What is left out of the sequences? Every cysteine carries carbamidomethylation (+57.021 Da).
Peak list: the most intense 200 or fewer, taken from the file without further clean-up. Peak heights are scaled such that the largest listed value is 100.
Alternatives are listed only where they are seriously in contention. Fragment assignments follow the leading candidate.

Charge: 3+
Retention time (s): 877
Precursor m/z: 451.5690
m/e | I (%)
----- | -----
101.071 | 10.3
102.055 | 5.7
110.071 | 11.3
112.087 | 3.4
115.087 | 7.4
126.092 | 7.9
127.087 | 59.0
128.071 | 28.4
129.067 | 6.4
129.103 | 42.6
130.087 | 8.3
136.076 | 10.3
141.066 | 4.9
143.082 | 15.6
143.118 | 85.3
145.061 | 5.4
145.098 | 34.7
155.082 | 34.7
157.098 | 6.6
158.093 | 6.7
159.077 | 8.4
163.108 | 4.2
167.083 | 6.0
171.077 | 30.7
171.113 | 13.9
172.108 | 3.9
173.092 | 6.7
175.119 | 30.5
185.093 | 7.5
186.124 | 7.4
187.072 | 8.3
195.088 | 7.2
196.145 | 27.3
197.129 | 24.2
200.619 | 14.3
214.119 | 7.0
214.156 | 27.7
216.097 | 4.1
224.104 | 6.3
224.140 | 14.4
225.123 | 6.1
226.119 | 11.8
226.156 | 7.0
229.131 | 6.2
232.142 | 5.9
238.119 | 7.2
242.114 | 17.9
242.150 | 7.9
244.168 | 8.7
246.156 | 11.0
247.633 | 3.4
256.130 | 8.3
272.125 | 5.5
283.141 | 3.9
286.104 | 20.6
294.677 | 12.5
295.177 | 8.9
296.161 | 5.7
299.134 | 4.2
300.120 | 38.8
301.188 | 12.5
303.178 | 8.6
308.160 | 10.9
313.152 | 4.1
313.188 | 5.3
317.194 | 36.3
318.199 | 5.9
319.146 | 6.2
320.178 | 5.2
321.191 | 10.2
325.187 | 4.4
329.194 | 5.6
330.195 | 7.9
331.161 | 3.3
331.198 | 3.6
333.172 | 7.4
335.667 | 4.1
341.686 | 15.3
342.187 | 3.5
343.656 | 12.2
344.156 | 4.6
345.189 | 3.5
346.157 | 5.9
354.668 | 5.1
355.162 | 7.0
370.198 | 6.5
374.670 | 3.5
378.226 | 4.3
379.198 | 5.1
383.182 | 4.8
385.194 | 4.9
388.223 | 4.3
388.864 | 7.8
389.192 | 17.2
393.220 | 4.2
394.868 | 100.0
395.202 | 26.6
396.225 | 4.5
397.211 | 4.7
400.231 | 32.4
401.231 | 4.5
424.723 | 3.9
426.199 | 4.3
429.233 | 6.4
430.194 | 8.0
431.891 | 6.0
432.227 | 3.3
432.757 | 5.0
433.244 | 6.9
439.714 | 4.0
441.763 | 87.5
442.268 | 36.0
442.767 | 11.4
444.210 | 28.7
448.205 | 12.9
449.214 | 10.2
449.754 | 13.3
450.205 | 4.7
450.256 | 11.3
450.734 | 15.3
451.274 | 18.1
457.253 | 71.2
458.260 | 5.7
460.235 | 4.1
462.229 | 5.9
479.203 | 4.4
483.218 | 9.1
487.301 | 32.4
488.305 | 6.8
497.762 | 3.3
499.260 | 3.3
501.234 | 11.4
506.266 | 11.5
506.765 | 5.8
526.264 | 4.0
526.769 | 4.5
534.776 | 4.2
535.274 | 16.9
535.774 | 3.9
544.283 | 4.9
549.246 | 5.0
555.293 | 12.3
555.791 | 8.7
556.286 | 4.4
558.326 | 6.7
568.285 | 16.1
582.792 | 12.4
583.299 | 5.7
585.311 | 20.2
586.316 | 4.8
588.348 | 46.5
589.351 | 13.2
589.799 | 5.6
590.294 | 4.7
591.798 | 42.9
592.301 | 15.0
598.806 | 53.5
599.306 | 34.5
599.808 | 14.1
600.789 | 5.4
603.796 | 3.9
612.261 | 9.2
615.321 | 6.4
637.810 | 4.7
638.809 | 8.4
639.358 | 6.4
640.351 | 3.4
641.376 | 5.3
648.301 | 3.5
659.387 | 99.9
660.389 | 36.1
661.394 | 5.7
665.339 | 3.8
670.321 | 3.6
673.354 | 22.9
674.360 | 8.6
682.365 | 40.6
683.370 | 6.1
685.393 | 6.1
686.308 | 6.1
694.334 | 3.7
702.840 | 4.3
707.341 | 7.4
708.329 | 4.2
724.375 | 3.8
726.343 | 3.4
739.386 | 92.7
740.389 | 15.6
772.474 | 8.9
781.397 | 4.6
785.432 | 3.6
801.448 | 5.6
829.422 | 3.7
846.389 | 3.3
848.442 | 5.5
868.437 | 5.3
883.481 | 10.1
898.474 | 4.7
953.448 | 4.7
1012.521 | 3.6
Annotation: -
Sequence: no confident match
Neutral mass: 1351.685 Da

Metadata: The sample was prepared from Mus musculus. The sample: material: extracellular matrix deposited by neonatal dermal fibroblasts; genotype: wild type; extract: decellularized matrix, urea solubilized, deglycosylated, Lys-C/trypsin digest. Digestion: trypsin. Acquisition instrument: LTQ Orbitrap Velos.